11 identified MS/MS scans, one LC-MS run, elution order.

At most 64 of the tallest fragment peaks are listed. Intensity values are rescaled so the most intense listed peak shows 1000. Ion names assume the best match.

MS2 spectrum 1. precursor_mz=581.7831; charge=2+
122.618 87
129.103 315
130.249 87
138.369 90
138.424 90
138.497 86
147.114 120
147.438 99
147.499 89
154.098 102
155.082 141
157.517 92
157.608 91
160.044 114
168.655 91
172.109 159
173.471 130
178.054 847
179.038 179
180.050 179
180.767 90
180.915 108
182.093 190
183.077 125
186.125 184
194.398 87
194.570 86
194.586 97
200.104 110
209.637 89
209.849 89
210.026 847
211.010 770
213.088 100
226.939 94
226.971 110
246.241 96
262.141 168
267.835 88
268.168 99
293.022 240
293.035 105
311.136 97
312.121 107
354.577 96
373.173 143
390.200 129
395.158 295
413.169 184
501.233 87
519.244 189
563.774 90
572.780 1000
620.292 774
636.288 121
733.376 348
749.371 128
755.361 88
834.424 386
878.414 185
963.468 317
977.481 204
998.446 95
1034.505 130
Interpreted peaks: y1 = 147.114, y2 = 262.141, y3 = 390.200, y4 = 519.244, y5 = 620.292, y6 = 733.376, y7 = 834.424, y8 = 963.468, y9 = 1034.505, b2 = 200.104, y1-H2O = 129.103, y3-NH3 = 373.173, y4-H2O = 501.233, b2-H2O = 182.093, b2-NH3 = 183.077, b3-H2O = 311.136, b3-NH3 = 312.121, b4-NH3 = 413.169, b7-H2O = 755.361, b9-H2O = 998.446, a2 = 172.109, parent-H2O(2+) = 572.780
Top hit: QAETLTEQDK (confidence 99%)
Measured neutral mass: 1161.552 Da | Residues the ladder does not order: none

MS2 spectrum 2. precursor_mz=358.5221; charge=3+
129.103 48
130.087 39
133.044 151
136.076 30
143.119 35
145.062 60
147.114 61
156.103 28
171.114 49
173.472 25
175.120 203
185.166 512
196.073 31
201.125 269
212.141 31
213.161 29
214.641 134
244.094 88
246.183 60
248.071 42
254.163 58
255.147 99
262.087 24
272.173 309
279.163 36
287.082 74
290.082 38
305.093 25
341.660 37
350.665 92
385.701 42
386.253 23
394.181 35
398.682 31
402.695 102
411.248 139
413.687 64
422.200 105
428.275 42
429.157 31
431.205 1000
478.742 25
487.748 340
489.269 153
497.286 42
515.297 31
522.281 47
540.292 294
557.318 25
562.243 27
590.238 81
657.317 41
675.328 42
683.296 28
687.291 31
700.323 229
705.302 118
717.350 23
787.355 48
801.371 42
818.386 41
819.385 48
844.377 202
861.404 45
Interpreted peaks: y1 = 175.120, y2 = 272.173, y3 = 428.275, y3(2+) = 214.641, y4 = 557.318, y4(2+) = 279.163, y5 = 717.350, y6(2+) = 402.695, y7 = 861.404, y7(2+) = 431.205, y8(2+) = 487.748, b2 = 213.161, y2-H2O = 254.163, y2-NH3 = 255.147, y3-NH3 = 411.248, y4-NH3 = 540.292, y5-NH3 = 700.323, y5-NH3(2+) = 350.665, y6-NH3 = 787.355, y6-NH3(2+) = 394.181, y7-NH3 = 844.377, y7-H2O(2+) = 422.200, y8-H2O(2+) = 478.742, a2 = 185.166, int IG-CO = 143.119, int GS = 145.062, int IG = 171.114, int SC(cam) = 248.071, int C(cam)E-CO = 262.087, int GSC(cam)-H2O = 287.082, int C(cam)E = 290.082, int GSC(cam) = 305.093, imm(C(cam)) = 133.044
Top hit: VIGSC(cam)ERPR (confidence 99%)
Measured neutral mass: 1072.544 Da | Residues the ladder does not order: none

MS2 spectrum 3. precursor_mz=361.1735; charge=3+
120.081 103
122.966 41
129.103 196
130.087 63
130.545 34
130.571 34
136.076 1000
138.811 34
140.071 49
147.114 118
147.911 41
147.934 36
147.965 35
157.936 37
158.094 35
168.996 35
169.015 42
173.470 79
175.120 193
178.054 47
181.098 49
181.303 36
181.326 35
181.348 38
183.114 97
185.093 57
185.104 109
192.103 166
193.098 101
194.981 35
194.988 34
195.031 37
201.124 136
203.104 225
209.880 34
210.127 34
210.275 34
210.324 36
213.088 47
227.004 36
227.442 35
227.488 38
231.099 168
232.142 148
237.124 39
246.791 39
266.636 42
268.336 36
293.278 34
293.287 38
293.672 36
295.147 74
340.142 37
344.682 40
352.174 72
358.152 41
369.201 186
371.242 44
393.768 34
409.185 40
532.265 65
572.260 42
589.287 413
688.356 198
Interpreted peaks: y1 = 175.120, y2 = 232.142, y3 = 369.201, y3(2+) = 185.104, y4 = 532.265, y4(2+) = 266.636, y5 = 589.287, y5(2+) = 295.147, y6 = 688.356, y6(2+) = 344.682, y1-NH3 = 158.094, y3-NH3 = 352.174, y5-NH3 = 572.260, a2 = 237.124, int TE-CO = 203.104, int TE-H2O = 213.088, int TE = 231.099, int GYH = 358.152, imm(Y) = 136.076
Top hit: YTEVGYHGR (confidence 99%)
Measured neutral mass: 1080.499 Da | Residues the ladder does not order: Y1-E3

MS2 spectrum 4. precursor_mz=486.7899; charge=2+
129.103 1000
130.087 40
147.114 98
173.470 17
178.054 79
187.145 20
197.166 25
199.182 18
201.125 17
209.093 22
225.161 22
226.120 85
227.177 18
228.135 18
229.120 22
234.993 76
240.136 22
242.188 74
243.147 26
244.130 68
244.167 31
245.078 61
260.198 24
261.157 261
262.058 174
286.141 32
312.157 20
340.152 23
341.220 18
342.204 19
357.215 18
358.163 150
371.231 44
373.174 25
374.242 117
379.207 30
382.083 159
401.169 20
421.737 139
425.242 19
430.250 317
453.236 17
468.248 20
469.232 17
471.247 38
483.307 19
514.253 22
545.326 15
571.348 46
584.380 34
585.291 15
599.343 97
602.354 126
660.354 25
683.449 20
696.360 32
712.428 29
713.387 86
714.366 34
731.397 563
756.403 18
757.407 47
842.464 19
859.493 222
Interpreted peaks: y1 = 147.114, y2 = 261.157, y3 = 374.242, y4(2+) = 244.167, y5 = 602.354, y6 = 731.397, y7 = 859.493, y7(2+) = 430.250, b2 = 242.188, b3 = 371.231, b5 = 599.343, b6 = 712.428, y1-H2O = 129.103, y1-NH3 = 130.087, y2-H2O = 243.147, y2-NH3 = 244.130, y3-NH3 = 357.215, y6-H2O = 713.387, y6-NH3 = 714.366, y7-NH3 = 842.464, y7-NH3(2+) = 421.737, b2-NH3 = 225.161, b4-H2O = 468.248, b4-NH3 = 469.232, a5 = 571.348, int II-CO = 199.182, int DI-CO = 201.125, int II = 227.177, int IN = 228.135, int DI = 229.120, int ED = 245.078, int EDI-H2O = 340.152, int IIN = 341.220, int DII = 342.204, int EDI = 358.163, int KED = 373.174, int EDII = 471.247
Top hit: IKEDIINK (confidence 99%)
Measured neutral mass: 971.565 Da | Residues the ladder does not order: none

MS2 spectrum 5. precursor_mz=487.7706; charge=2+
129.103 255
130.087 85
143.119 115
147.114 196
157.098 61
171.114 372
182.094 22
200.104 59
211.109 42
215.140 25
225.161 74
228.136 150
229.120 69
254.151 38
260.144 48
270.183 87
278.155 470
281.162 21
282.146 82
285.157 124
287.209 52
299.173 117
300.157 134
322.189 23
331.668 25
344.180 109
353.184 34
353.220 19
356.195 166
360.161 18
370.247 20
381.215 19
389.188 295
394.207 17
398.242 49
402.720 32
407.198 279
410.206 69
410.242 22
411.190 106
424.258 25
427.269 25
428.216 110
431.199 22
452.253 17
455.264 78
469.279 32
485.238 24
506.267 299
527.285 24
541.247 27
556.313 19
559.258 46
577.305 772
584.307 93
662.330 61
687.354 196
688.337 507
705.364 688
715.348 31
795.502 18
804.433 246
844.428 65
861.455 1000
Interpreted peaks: y1 = 147.114, y2 = 278.155, y3 = 407.198, y4 = 506.267, y5 = 577.305, y6 = 705.364, y6(2+) = 353.184, y7 = 804.433, y7(2+) = 402.720, y8 = 861.455, b2 = 171.114, b3 = 270.183, b4 = 398.242, b5 = 469.279, y1-H2O = 129.103, y1-NH3 = 130.087, y2-H2O = 260.144, y3-H2O = 389.188, y6-H2O = 687.354, y6-NH3 = 688.337, y6-H2O(2+) = 344.180, y7-NH3(2+) = 394.207, y8-NH3 = 844.428, b4-NH3 = 381.215, b5-NH3 = 452.253, a2 = 143.119, a4 = 370.247, int GV = 157.098, int QA = 200.104, int VE-H2O = 211.109, int VQ = 228.136, int VE = 229.120, int AVE-H2O = 282.146, int GVQ = 285.157, int VQA = 299.173, int AVE = 300.157, int GVQA = 356.195, int VEM = 360.161, int QAVE = 428.216, int AVEM = 431.199
Top hit: LGVQAVEMK (confidence 99%)
Measured neutral mass: 973.527 Da | Residues the ladder does not order: none

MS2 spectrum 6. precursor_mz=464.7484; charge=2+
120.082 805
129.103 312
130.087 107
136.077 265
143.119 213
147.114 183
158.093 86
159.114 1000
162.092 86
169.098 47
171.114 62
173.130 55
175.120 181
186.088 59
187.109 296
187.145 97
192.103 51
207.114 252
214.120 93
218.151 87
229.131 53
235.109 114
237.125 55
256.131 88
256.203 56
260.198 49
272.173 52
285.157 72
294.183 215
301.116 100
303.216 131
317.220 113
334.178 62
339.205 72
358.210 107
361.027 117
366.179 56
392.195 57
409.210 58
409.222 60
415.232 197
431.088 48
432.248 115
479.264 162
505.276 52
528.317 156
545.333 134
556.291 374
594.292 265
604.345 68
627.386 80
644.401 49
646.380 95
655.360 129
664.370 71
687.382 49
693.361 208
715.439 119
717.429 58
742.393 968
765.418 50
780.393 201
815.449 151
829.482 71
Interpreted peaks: y1 = 175.120, y3 = 409.222, y4 = 556.291, y5 = 655.360, y6 = 742.393, b2 = 187.109, y1-NH3 = 158.093, y2-NH3 = 229.131, y3-NH3 = 392.195, b2-H2O = 169.098, b3-H2O = 256.131, a2 = 159.114, imm(F) = 120.082, imm(Y) = 136.077
Top hit: SVSVFYAR (confidence 99%)
Measured neutral mass: 927.482 Da | Residues the ladder does not order: S1-V2, Y6-A7
Probable second peptide in the scan: FSVGQDFK (2+), giving y1 = 147.114, b2 = 235.109, y2 = 294.183, b3 = 334.178, y3 = 409.210, y5 = 594.292, y6 = 693.361, y7 = 780.393

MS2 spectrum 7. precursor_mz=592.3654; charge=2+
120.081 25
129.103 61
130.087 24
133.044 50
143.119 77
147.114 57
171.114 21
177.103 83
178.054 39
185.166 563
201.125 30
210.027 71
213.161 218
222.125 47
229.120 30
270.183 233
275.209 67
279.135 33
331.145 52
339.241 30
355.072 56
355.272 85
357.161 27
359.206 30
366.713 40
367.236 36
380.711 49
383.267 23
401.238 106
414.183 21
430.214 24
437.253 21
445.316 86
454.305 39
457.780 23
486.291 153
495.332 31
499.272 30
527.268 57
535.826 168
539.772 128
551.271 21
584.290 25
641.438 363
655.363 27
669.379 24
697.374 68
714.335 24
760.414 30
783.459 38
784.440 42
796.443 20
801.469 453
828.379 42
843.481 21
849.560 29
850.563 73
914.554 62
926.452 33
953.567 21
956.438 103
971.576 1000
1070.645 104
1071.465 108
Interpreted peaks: y1 = 147.114, y2 = 275.209, y4 = 445.316, y6 = 641.438, y7 = 801.469, y7(2+) = 401.238, y8 = 914.554, y8(2+) = 457.780, y9 = 971.576, y9(2+) = 486.291, y10 = 1070.645, y10(2+) = 535.826, b2 = 213.161, b3 = 270.183, b4 = 383.267, b8 = 796.443, y1-H2O = 129.103, y1-NH3 = 130.087, y7-NH3 = 784.440, a2 = 185.166, a4 = 355.272, int GI-CO = 143.119, int GI = 171.114, int GIC(cam) = 331.145, int C(cam)PV = 357.161, int PVGI = 367.236, int C(cam)PVG = 414.183, int VGIC(cam) = 430.214, int PVGIK = 495.332, imm(C(cam)) = 133.044
Top hit: IVGIC(cam)PVGIKK (confidence 99%)
Measured neutral mass: 1182.716 Da | Residues the ladder does not order: P6-V7

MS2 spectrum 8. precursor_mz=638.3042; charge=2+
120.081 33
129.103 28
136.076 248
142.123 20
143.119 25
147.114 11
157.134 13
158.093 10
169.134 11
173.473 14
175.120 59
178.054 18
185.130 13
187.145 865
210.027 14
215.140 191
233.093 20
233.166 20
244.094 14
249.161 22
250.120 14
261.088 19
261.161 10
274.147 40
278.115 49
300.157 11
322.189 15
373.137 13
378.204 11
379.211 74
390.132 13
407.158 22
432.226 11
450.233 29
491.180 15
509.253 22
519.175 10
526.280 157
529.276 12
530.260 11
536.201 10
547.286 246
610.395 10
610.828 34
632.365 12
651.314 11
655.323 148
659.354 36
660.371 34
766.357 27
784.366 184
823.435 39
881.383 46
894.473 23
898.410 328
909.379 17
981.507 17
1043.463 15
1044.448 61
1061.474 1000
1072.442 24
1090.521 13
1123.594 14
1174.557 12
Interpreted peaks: y1 = 175.120, y2 = 322.189, y3 = 379.211, y4 = 526.280, y5 = 655.323, y6 = 784.366, y7 = 898.410, y8 = 1061.474, y9 = 1174.557, b2 = 215.140, b3 = 378.204, y1-NH3 = 158.093, y4-NH3 = 509.253, y6-H2O = 766.357, y7-NH3 = 881.383, y8-H2O = 1043.463, y8-NH3 = 1044.448, a2 = 187.145, int NE = 244.094, int YN-CO = 250.120, int YN = 278.115, int NEE = 373.137, int YNE = 407.158, int YNEE = 536.201, imm(F) = 120.081, imm(Y) = 136.076
Top hit: TIYNEEFGFR (confidence 99%)
Measured neutral mass: 1274.594 Da | Residues the ladder does not order: none

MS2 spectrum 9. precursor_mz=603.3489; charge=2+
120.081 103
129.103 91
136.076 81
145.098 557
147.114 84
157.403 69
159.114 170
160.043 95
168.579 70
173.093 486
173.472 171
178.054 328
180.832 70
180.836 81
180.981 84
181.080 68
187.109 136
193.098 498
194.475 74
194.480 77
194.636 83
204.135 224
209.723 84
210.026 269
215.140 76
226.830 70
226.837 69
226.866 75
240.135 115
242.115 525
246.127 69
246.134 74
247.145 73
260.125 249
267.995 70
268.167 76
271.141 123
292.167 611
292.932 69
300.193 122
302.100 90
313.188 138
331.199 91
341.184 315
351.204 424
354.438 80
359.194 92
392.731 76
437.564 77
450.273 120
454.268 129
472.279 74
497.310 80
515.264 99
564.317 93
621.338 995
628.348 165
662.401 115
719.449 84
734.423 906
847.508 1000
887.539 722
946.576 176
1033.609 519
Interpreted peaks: y1 = 147.114, y2 = 204.135, y3 = 351.204, y4 = 450.273, y5 = 564.317, y6 = 621.338, y7 = 734.423, y8 = 847.508, y9 = 946.576, y10 = 1033.609, b2 = 173.093, b3 = 260.125, b4 = 359.194, b5 = 472.279, y1-H2O = 129.103, y2-NH3 = 187.109, b3-H2O = 242.115, b4-H2O = 341.184, b5-H2O = 454.268, a2 = 145.098, a4 = 331.199, int VF = 247.145, int GNV = 271.141, int SVL = 300.193, imm(F) = 120.081
Top hit: TASVLLGNVFGK (confidence 99%)
Measured neutral mass: 1204.683 Da | Residues the ladder does not order: T1-A2

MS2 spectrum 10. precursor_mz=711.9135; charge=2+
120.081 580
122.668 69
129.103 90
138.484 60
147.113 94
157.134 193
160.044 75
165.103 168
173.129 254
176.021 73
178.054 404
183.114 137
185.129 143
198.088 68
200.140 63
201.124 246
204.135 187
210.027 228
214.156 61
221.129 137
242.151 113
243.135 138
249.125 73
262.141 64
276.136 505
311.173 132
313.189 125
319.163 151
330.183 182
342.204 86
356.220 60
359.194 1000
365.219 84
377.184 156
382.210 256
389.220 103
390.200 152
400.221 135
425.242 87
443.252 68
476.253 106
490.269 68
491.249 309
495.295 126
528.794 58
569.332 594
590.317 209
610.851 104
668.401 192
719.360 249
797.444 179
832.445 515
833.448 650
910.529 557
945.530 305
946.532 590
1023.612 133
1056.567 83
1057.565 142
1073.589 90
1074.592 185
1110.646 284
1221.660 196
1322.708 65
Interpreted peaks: y1 = 147.113, y2 = 262.141, y3 = 359.194, y5 = 569.332, y6 = 668.401, y7 = 797.444, y8 = 910.529, y9 = 1023.612, y10 = 1110.646, b2 = 185.129, b3 = 313.189, b4 = 400.221, y1-H2O = 129.103, y11-H2O(2+) = 610.851, b4-H2O = 382.210, b5-H2O = 495.295, a2 = 157.134, int IEV = 342.204, int IIE = 356.220, int SIIE = 443.252
Top hit: ALQSIIEVPIPDK (confidence 99%)
Measured neutral mass: 1421.812 Da | Residues the ladder does not order: A1-L2, P9-I10

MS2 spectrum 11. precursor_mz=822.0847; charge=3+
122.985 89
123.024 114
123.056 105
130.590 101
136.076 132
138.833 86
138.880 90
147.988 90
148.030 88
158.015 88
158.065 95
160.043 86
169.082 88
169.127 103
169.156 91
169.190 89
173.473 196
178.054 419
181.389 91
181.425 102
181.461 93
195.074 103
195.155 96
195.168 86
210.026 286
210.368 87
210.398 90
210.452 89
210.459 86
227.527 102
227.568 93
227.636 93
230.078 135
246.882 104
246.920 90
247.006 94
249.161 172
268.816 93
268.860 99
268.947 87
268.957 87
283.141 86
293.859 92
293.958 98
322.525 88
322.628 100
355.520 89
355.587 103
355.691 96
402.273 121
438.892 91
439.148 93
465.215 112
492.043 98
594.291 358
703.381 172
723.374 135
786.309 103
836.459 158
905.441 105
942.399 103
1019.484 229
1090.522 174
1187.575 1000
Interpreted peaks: y4 = 402.273, y6 = 703.381, y8 = 905.441, y9 = 1019.484, y10 = 1090.522, y11 = 1187.575, y11(2+) = 594.291, b6 = 723.374, b7 = 836.459, a2 = 249.161, int PAN = 283.141, imm(Y) = 136.076
Top hit: LYEGLFLIDNVPANSDWDGVVK (confidence 90%)
Measured neutral mass: 2463.232 Da | Residues the ladder does not order: L1-F6, I8-V11, S15-D16, W17-D18, G19-K22

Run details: The material is from Candidatus Kuenenia stuttgartensis. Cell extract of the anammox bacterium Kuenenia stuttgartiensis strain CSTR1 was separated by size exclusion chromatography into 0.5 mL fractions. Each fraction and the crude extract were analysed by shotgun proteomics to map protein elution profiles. The digest was prepared with trypsin. Spectra from Orbitrap Fusion, fragmentation method HCD.